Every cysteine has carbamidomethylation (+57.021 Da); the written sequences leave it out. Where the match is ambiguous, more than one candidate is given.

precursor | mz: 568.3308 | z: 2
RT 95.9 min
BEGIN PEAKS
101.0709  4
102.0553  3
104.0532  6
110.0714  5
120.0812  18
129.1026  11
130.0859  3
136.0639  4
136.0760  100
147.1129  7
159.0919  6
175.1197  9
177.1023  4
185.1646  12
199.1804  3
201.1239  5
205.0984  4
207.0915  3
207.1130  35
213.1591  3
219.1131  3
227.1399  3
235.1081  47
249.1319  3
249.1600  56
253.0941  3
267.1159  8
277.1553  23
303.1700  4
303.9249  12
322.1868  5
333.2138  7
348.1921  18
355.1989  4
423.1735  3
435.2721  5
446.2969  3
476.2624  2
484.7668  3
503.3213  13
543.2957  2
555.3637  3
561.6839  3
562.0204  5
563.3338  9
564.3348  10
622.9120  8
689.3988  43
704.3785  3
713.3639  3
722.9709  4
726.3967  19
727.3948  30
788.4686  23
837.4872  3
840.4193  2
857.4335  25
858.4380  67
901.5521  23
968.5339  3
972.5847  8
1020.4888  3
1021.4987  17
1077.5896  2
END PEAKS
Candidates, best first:
1. YALVWGLSVK [very strong]
Mods: none
Formula: C56H86N12O13
Theoretical neutral mass: 1134.6437 Da
Matched intensity: 46%
Measured neutral mass: 1134.647 Da
Order not fixed by the main ion series: S8-V9
Explained peaks: 147.1129 (y1); 333.2138 (y3); 446.2969 (y4); 503.3213 (y5); 689.3988 (y6); 788.4686 (y7); 901.5521 (y8); 972.5847 (y9); 235.1081 (b2); 348.1921 (b3); 129.1026 (y1-H2O); 130.0859 (y1-NH3); 207.1130 (a2); 185.1646 (internal-LV-CO); 201.1239 (internal-LS); 213.1591 (internal-LV); 136.0760 (Y immonium); 159.0919 (W immonium)
Looks chimeric with: LYMYQLFR, 2+, precursor 567.30. Ions: 175.1197 (y1); 277.1553 (b2); 322.1868 (y2); 435.2721 (y3); 563.3338 (y4); 726.3967 (y5); 857.4335 (y6)

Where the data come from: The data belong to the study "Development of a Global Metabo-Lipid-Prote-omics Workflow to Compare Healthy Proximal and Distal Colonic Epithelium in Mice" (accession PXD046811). Organism: Mus musculus. Recorded for this sample: genotype: wild type; health: healthy. The peptides come from proteins digested with trypsin. The instrument was Q Exactive HF-X, and the fragmentation method was HCD.